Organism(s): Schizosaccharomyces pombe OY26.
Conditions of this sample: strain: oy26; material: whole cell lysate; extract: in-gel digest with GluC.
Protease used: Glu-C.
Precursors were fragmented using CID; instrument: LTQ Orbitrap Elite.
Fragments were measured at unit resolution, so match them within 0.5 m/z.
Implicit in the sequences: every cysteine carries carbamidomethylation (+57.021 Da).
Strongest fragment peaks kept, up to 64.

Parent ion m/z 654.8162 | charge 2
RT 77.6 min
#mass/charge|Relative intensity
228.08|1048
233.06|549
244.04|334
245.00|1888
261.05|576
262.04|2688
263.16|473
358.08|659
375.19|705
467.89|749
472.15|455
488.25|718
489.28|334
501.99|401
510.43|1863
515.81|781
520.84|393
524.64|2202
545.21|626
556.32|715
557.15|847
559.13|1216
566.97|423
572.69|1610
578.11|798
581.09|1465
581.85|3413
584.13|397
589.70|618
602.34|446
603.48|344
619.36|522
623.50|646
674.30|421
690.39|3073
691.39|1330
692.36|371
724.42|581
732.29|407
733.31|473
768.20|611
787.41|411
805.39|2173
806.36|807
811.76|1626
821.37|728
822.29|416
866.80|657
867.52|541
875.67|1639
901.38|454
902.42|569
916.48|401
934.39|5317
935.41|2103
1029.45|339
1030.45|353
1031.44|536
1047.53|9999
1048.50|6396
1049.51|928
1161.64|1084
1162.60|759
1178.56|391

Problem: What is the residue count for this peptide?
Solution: The peptide has 11 residues.

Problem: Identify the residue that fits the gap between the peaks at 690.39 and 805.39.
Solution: The distance between the peaks is 115.00, which fits the residue mass of aspartate (D), 115.03.

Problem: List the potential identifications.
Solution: LFARAMDEINE (confident, 99%)

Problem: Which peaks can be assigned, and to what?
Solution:
a(2)	233.06
y(2)-H2O	244.04
y(2)-NH3	245.00
b(2)	261.05
y(2)	262.04
y(3)-NH3	358.08
y(3)	375.19
b(4)	488.25
y(9) 2+ or b(9) 2+	524.64
y(5)	619.36
b(6)	690.39
b(6) isotope	691.39
y(6)-H2O	732.29
y(6)-NH3	733.31
b(7)-H2O	787.41
b(7)	805.39
b(7) isotope	806.36
y(7)	821.37
y(7) isotope	822.29
b(8)-H2O	916.48
b(8)	934.39
b(8) isotope	935.41
b(9)-H2O	1029.45
y(9)-NH3	1031.44
b(9)	1047.53
y(9)	1048.50
y(9) isotope	1049.51
b(10)	1161.64
b(10) isotope	1162.60
y(10)-NH3	1178.56

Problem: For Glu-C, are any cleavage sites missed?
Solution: The count is 1, after E8.